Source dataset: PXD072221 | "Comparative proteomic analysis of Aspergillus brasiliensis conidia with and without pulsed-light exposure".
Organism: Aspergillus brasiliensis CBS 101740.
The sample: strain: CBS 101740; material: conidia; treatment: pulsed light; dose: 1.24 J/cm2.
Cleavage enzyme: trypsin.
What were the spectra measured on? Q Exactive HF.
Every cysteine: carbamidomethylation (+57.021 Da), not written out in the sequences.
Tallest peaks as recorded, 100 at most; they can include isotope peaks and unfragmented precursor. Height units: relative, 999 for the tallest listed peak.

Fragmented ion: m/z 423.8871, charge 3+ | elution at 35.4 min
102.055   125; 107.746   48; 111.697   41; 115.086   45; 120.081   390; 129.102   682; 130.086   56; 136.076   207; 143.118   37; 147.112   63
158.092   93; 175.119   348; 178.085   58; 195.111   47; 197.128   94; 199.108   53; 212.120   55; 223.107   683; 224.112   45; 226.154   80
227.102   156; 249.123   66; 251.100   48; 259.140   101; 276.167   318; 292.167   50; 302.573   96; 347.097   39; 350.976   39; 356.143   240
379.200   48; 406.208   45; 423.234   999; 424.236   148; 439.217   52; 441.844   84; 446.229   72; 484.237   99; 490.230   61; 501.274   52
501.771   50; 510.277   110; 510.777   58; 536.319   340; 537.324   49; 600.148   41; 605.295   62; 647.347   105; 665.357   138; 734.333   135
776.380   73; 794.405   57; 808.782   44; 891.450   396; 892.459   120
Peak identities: 102.06 (immonium E), 120.08 (immonium F), 136.08 (immonium Y), 158.09 (y1-NH3), 175.12 (y1), 199.11 (int. PE-CO), 212.12 (y3(2+)), 223.11 (a2), 224.11 (a2 iso1), 226.15 (int. KP), 227.10 (int. PE), 249.12 (int. FT), 251.10 (b2), 259.14 (y2-NH3), 276.17 (y2), 292.17 (int. YK), 356.14 (int. PEE), 379.20 (b3), 406.21 (y3-NH3), 446.23 (y7(2+)), 484.24 (int. KPEE), 501.27 (y8-H2O(2+)), 501.77 (y8-H2O(2+) iso1), 510.28 (y8(2+)), 510.78 (y8(2+) iso1), 536.32 (y4), 537.32 (y4 iso1), 605.30 (b5), 647.35 (y5-H2O), 665.36 (y5), 734.33 (b6), 776.38 (y6-H2O), 794.41 (y6), 891.45 (y7), 892.46 (y7 iso1)
Possible sequences:
- SYKPEELFTR | 0.99
Chemical formula: C58H88N14O18; Monoisotopic mass: 1268.6401 Da; Error: -0.5 ppm; Cleavages seen: 8 of 9; Source protein: Xylulose 5-phosphate/Fructose 6-phosphate phosphoketolase N-terminal domain-containing protein (ASPBRDRAFT_137379, A0A1L9U589); Precursor neutral mass: 1268.639 Da; Residues the ladder does not order: S1-Y2